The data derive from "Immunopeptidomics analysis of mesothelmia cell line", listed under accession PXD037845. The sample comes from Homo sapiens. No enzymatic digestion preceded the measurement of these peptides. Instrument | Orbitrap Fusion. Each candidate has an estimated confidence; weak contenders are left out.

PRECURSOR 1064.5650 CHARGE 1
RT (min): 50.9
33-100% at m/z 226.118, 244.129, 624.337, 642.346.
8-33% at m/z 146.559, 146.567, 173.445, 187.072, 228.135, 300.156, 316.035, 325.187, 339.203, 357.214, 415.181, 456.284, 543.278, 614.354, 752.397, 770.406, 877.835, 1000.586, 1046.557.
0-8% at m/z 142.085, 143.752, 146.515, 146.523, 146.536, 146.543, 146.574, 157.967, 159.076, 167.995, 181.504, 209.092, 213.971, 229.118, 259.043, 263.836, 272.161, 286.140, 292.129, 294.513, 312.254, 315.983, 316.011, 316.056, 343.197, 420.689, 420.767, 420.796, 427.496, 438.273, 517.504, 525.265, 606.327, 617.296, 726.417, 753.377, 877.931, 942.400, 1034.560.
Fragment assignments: b(6) 642.35, b(6)-H2O 624.34, int(DK) 244.13, b(2) 187.07, b(4) 415.18, b(7) 770.41, int(IDK) 357.21, a(6) 614.35, prec-H2O 1046.56, b(3) 300.16, int(VQ) 228.14, b(5) 543.28, b(7)-H2O 752.40, int(IDKV) 456.28, a(2) 159.08, a(3) 272.16, int(ID) 229.12, b(5)-H2O 525.27, b(7)-NH3 753.38, int(QY) 292.13, int(DKV) 343.20
Proposed sequence: GEIDKVQYI, 0.99
Intensity explained: 63%; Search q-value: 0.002; Taxon: Homo sapiens; Observed mass: 1063.558 Da